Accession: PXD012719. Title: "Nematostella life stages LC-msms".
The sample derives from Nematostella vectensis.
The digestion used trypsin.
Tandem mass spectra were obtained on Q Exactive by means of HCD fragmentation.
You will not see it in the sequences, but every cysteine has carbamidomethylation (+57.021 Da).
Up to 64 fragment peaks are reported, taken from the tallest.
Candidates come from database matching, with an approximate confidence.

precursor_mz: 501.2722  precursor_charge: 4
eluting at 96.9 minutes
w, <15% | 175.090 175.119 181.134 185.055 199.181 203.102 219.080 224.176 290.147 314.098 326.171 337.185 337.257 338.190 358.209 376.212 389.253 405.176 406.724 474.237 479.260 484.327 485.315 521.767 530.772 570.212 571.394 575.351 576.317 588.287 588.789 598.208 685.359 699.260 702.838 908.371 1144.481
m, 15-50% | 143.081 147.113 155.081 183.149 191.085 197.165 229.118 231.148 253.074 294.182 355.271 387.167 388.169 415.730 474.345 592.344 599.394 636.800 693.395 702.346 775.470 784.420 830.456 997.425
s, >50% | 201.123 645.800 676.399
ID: KLLFPIDDTEHTLNAFK - near certain
Mods: none; Mass error: +1.3 ppm; Intensity explained: 52%; Bonds covered: 11 of 16; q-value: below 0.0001; Order taken from the database: K1-L3, F4-P5, T9-E10, N14-A15
Ion assignments: 147.113 (y1+), 201.123 (internal ID-CO), 224.176 (b2-H2O+), 229.118 (internal ID), 294.182 (y2+), 326.171 (internal PID), 337.257 (b3-H2O+), 338.190 (y6-H2O++), 355.271 (b3+), 406.724 (y7-H2O++), 415.730 (y7++), 479.260 (y4+), 484.327 (b4-H2O+), 485.315 (b4-NH3+), 521.767 (y9-H2O++), 530.772 (y9++), 571.394 (a5+), 588.287 (y10++), 588.789 (y10++ M+1), 592.344 (y5+), 599.394 (b5+), 636.800 (y11-H2O++), 645.800 (y11++), 693.395 (y6+), 702.346 (y12++), 830.456 (y7+)